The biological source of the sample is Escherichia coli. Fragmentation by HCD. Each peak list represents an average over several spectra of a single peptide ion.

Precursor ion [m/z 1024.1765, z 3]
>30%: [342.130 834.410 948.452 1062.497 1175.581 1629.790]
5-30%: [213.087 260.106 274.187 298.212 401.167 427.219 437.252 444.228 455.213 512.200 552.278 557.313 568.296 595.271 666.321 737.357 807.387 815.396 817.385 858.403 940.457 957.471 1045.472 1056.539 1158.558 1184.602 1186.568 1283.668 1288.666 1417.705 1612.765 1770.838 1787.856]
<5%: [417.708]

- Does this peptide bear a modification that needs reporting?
  Yes, it is modified: deamidation on N6.

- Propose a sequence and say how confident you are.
  1. IAIMQN(deam)GEVVQVGTPDEILNNPANDYVR	0.99

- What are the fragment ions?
  m/z 274.187: y2
m/z 437.252: y3
m/z 552.278: y4
m/z 666.321: y5
m/z 737.357: y6
m/z 834.410: y7
m/z 417.708: y7++
m/z 948.452: y8
m/z 1062.497: y9
m/z 1175.581: y10
m/z 1288.666: y11
m/z 1417.705: y12
m/z 1629.790: y14
m/z 815.396: y14++
m/z 1787.856: y16
m/z 298.212: b3
m/z 557.313: b5
m/z 858.403: b8
m/z 957.471: b9
m/z 1056.539: b10
m/z 1184.602: b11
m/z 1283.668: b12
m/z 817.385: y7-NH3
m/z 1045.472: y9-NH3
m/z 1158.558: y10-NH3
m/z 1612.765: y14-NH3
m/z 1770.838: y16-NH3
m/z 213.087: int PD
m/z 260.106: int MQ
m/z 342.130: int PDE
m/z 401.167: int N(deam)GEV
m/z 444.228: int AIMQ
m/z 455.213: int PDEI
m/z 568.296: int PDEIL

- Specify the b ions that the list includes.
  b3, b5, b8, b9, b10, b11 and b12.